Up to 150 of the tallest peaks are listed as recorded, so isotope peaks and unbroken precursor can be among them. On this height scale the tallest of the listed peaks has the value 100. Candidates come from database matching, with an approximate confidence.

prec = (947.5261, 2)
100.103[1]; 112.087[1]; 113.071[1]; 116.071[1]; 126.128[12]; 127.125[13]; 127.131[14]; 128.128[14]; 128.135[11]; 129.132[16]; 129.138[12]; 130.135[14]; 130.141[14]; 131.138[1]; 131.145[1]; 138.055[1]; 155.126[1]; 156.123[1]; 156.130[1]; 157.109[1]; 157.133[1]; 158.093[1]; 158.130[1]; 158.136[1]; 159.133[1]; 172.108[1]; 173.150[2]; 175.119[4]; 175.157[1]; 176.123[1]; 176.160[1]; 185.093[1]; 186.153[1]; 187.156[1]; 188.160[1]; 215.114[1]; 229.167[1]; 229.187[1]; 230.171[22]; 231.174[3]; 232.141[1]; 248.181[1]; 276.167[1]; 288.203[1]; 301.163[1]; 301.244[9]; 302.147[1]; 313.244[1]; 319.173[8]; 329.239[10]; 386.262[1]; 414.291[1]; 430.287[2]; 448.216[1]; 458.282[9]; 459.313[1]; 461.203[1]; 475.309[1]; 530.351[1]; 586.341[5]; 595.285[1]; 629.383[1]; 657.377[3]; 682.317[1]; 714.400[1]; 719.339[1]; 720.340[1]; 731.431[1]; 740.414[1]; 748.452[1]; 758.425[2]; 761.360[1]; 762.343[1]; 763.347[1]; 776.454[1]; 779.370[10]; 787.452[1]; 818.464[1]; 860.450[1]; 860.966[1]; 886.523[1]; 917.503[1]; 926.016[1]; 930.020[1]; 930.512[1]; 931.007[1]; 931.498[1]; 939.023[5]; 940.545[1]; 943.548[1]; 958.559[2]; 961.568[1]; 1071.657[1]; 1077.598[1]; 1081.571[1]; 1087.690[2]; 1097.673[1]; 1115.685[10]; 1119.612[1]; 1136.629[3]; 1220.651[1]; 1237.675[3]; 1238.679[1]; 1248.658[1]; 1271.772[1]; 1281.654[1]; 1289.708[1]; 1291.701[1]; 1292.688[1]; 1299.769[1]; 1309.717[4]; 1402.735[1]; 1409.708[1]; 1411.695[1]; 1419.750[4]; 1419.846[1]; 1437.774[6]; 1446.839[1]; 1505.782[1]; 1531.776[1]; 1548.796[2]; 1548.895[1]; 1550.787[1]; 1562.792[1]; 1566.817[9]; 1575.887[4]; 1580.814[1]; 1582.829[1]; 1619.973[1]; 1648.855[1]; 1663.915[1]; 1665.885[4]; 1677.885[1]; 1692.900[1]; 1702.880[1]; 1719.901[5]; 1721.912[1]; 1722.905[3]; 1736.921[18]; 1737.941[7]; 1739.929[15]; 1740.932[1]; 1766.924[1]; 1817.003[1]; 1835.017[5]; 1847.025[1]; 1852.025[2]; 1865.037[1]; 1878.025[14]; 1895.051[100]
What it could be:
#1 (+229.16)-VEQATK(+229.16)PSFESGR [high]
PTMs: a TMT 6/10/11-plex tag on the N-terminus and a TMT 6/10/11-plex tag on K6
Calculated monoisotopic mass: 1893.0362 Da
Bond coverage: 12 of 12
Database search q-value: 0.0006
Protein match: RNA-binding motif protein, X chromosome (RBMX, P38159)
Organism: Homo sapiens
Measured neutral mass: 1893.038 Da
Order not fixed by the main ion series: none
Marked peaks:
whole tag 230.17
reporter 129.13
reporter 130.14
reporter 128.13
reporter 127.13
reporter 130.14
reporter 127.13
reporter 129.14
reporter 126.13
reporter 128.14
y7 779.37
b6 1115.69
b1 329.24
b2 458.28
a1 301.24
y3 319.17
b3 586.34
y1 175.12
b10 1575.89
y11-17 1419.75
b4 657.38
y9 1237.68
whole tag iso1 231.17
y8 1136.63
a2 430.29
a6 1087.69
y12-17 1548.80
b5 758.43
b6-18 1097.67
b9 1446.84
y2 232.14
immonium R-17 112.09
y4 448.22
y5 595.29
b8 1299.77
a4 629.38
reporter 131.14
y1-17 158.09
y9 iso1 1238.68
y6 682.32
y9-17 1220.65
reporter 131.15
int(PSFE) 461.20
y3-17 302.15
y1-18 157.11
y1 iso1 176.12
b5-18 740.41
y7-17 762.34
y7-18 761.36
a8 1271.77
int(ATK(+229.16)) 530.35
y2-17 215.11
y3-18 301.16

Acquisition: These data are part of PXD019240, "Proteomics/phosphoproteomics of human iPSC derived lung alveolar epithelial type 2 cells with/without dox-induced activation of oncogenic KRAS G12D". Species: Homo sapiens. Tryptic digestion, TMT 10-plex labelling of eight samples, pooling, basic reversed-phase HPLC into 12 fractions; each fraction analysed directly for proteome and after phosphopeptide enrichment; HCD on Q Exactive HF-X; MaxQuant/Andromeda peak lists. The sample: strain: iPSC line with NKX2-1 GFP and SFTPC tdTomato reporters; material: iPSC-derived alveolar epithelial type 2 cells; genotype: doxycycline-inducible KRAS G12D in AAVS1; extract: whole proteome; tmt mix: doxycycline vs vehicle. Digestion protease: trypsin. Tandem mass spectra were obtained on Q Exactive HF-X. Charge deconvolution was applied to those fragments whose charge was readable.